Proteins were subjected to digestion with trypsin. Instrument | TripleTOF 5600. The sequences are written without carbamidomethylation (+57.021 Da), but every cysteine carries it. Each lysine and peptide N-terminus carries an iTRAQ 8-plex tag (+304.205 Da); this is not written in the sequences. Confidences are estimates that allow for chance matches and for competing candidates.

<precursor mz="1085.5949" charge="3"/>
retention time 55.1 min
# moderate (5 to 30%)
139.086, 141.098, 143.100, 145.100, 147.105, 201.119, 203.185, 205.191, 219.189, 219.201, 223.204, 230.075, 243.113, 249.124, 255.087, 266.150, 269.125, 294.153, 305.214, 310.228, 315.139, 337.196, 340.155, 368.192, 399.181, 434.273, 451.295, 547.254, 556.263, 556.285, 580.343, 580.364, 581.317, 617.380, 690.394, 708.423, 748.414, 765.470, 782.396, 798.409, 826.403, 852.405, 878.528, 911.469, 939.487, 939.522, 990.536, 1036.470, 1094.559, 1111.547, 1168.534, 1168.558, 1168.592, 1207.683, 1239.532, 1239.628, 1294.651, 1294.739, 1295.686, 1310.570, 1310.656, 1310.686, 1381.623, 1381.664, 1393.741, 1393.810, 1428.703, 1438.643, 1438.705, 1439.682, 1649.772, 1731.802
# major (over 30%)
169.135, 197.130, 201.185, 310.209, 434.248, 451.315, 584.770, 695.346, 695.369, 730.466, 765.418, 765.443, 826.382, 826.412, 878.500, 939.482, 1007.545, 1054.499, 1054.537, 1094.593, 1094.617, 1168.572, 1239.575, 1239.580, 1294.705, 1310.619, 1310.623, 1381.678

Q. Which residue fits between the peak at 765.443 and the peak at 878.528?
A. The spacing of 113.085 matches leucine or isoleucine (L/I), whose residue mass is 113.084.

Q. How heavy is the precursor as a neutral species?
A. With 1.00728 as the proton mass, (m/z − 1.00728) × 3 = 3253.763 Da.

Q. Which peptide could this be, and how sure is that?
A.
#1 EFNMIDGGAAAGNPVLVSLSELGQEK - high

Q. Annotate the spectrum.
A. 695.369: b3; 434.248: b1; 765.443: y4; 451.315: y1; 1239.580: b9; 1054.537: b6; 1094.593: y7; 1294.705: y9; 1310.623: b10; 1381.678: b11; 305.214: intact tag; 1168.558: b8; 798.409: a4; 1649.772: b14; 580.364: y2; 581.317: b2; 878.528: y5; 939.487: b5; 708.423: y3; 1207.683: y8; 368.192: int GNPV; 1731.802: b15-NH3; 230.075: int DGG; 269.125: int GNP; 826.403: b4; 1393.810: y10; 1111.547: b7; 990.536: y6-NH3; 1438.705: b12; 748.414: y4-NH3